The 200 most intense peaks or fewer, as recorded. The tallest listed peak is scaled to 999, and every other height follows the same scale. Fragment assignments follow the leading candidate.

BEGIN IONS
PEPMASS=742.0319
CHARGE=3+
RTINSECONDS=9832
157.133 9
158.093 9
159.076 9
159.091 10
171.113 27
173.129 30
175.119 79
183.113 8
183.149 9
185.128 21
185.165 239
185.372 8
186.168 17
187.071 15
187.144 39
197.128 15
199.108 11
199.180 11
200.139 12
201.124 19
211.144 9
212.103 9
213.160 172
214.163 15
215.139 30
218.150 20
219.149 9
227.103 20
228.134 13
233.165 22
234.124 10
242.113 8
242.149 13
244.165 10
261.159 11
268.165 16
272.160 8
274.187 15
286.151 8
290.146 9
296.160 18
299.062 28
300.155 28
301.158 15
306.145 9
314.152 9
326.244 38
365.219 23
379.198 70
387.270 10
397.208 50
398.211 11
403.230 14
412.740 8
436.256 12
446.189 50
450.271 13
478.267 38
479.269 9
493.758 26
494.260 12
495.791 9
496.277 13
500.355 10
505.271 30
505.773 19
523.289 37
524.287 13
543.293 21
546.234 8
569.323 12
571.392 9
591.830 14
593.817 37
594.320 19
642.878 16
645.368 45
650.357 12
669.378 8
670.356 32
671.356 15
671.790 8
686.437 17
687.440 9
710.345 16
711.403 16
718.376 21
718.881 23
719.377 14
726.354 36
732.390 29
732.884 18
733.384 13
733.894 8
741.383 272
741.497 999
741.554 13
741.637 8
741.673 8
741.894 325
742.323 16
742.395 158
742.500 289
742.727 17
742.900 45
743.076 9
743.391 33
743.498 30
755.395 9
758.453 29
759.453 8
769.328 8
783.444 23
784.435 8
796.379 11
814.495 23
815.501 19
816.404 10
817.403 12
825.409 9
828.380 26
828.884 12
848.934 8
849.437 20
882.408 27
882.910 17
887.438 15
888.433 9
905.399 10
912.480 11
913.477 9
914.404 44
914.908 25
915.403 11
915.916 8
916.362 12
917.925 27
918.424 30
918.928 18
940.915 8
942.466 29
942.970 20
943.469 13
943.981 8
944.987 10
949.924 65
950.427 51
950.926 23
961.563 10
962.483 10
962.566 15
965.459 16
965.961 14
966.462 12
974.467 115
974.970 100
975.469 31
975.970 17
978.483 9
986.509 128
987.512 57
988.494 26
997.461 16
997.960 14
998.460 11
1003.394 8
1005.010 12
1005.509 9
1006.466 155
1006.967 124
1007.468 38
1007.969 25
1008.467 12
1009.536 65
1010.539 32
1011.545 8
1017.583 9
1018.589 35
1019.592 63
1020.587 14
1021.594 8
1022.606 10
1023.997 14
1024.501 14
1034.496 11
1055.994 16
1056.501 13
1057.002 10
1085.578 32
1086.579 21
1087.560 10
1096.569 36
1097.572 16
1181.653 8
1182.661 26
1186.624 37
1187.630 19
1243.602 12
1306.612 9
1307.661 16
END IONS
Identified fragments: {"183.113": "y3 2+", "185.165": "a2", "186.168": "a2 isotope", "200.139": "y2-H2O", "201.124": "y2-NH3", "213.160": "b2", "214.163": "b2 isotope", "218.150": "y2", "242.149": "int LAG", "306.145": "int FSA", "326.244": "b3", "365.219": "y3", "436.256": "y4", "505.271": "y9 2+", "505.773": "y9 2+ isotope", "523.289": "y5", "524.287": "y5 isotope", "670.356": "y6", "671.356": "y6 isotope", "783.444": "y7", "796.379": "y14-CH4SO 2+", "828.380": "y14 2+", "828.884": "y14 2+ isotope", "882.408": "y16-CH4SO 2+", "882.910": "y16-CH4SO 2+ isotope", "905.399": "y16-H2O 2+", "912.480": "y8", "913.477": "y8 isotope", "914.404": "y16 2+", "914.908": "y16 2+ isotope", "915.403": "y16 2+ 2nd isotope", "917.925": "y17-CH4SO 2+", "918.424": "y17-CH4SO 2+ isotope", "918.928": "y17-CH4SO 2+ 2nd isotope", "940.915": "y17-H2O 2+", "949.924": "y17 2+", "950.427": "y17 2+ isotope", "950.926": "y17 2+ 2nd isotope", "974.467": "y18-CH4SO 2+", "974.970": "y18-CH4SO 2+ isotope", "975.469": "y18-CH4SO 2+ 2nd isotope", "975.970": "y18-CH4SO 2+ 3rd isotope", "997.461": "y18-H2O 2+", "997.960": "y18-H2O 2+ isotope", "998.460": "y18-H2O 2+ 2nd isotope", "1006.466": "y18 2+", "1006.967": "y18 2+ isotope", "1007.468": "y18 2+ 2nd isotope", "1007.969": "y18 2+ 3rd isotope", "1009.536": "y9", "1010.539": "y9 isotope", "1011.545": "y9 2nd isotope", "1023.997": "y19-CH4SO 2+", "1024.501": "y19-CH4SO 2+ isotope", "1055.994": "y19 2+", "1056.501": "y19 2+ isotope", "1057.002": "y19 2+ 2nd isotope", "1096.569": "y10", "1097.572": "y10 isotope", "1243.602": "y11", "1307.661": "y12-CH4SO"}
Ranked matches:
1. IVLAGDHM(+15.99)QM(+15.99)SPELFSAFAK (prob. 0.99)
Modified residues: oxidation on M8 and oxidation on M10
Monoisotopic mass: 2223.0704 Da
Bond coverage: 15 of 19
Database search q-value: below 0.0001
Neutral mass: 2223.074 Da
Order taken from the database: G5-D6, H7-Q9, A19-K20

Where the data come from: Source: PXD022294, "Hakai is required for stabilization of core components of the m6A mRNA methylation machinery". Organism: Drosophila melanogaster. The sample: strain: S2R+; material: cells; genotype: control knockdown (lacZ dsRNA). The proteins were cleaved with trypsin. Instrument = Q Exactive Plus; fragmentation = HCD.